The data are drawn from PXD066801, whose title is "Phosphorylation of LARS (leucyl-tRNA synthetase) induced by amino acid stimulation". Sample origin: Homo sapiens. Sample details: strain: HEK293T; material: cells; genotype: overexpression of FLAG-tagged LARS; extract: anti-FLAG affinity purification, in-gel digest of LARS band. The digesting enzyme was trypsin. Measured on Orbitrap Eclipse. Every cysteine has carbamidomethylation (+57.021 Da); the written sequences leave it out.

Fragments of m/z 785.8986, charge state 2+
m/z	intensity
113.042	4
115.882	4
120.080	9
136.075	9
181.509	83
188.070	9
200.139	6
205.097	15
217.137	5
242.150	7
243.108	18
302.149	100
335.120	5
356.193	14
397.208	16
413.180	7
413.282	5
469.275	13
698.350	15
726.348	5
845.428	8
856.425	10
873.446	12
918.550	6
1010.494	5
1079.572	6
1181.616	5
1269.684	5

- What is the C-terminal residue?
  Residue: tryptophan (W).

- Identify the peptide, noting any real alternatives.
  NQLIEQFPGIEPW [near certain]

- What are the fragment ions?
  immonium F: 120.080
y1: 205.097
internal QL: 242.150
b2: 243.108
y2: 302.149
b3: 356.193
internal PGIE: 397.208
y3-H2O: 413.180
b4: 469.275
y6: 698.350
b7-NH3: 856.425
b7: 873.446
b9-NH3: 1010.494